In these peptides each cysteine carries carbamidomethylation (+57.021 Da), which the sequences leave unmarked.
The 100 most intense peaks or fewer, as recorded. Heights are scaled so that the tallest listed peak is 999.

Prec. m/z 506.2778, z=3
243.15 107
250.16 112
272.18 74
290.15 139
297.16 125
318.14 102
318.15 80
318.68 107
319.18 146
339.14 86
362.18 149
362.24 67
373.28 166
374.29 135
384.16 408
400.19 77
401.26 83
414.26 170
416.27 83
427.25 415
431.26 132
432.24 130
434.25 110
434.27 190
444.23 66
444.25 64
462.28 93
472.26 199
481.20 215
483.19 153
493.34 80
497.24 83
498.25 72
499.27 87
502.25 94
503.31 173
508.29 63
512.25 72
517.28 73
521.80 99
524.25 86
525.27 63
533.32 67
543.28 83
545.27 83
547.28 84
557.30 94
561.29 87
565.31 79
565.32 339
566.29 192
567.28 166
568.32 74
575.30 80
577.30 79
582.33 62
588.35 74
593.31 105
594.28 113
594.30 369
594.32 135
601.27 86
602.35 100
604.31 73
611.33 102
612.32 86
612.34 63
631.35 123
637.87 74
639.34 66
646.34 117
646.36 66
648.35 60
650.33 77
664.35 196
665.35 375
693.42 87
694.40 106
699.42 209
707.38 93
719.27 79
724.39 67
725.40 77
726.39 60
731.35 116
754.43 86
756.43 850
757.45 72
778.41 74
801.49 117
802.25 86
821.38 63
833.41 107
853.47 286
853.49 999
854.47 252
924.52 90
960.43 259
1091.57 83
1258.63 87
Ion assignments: 373.28 [y3+ +LLK]; 699.42 [y5+ +YY]; 756.43 [y6+ +G]; 853.49 [y7+ +P]; 427.25 [y7++]; 924.52 [y8+ +A]; 593.31 [b5+]; 297.16 [b5++]; 664.35 [b6+ +A]; 575.30 [b5-H2O+]; 646.34 [b6-H2O+]; 565.32 [a5+]; 318.15 [int(PGY)]; 384.16 [int(GYY)]; 594.30 [int(PGYYL)]; 707.38 [int(PGYYLL)]
Candidates, best first:
* MKFSVAPGYYLLK: 90%
Modifications: none; Chemical formula: C74H113N15O17S; Calculated monoisotopic mass: 1515.8160 Da; Source protein: T9SS C-terminal target domain-containing protein (D1632_13735, A0A3M7L7E2); Measured neutral mass: 1515.812 Da; Order not fixed by the main ion series: M1-V5, L11-K13

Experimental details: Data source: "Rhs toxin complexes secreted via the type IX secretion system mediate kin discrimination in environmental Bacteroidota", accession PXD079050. This sample is of Chryseobacterium nematophagum origin. Conditions of this sample: material: culture supernatant (secreted proteins); genotype: wild type; time: overnight culture; extract: TCA precipitation. Protease for the digest: trypsin. Measured on timsTOF HT.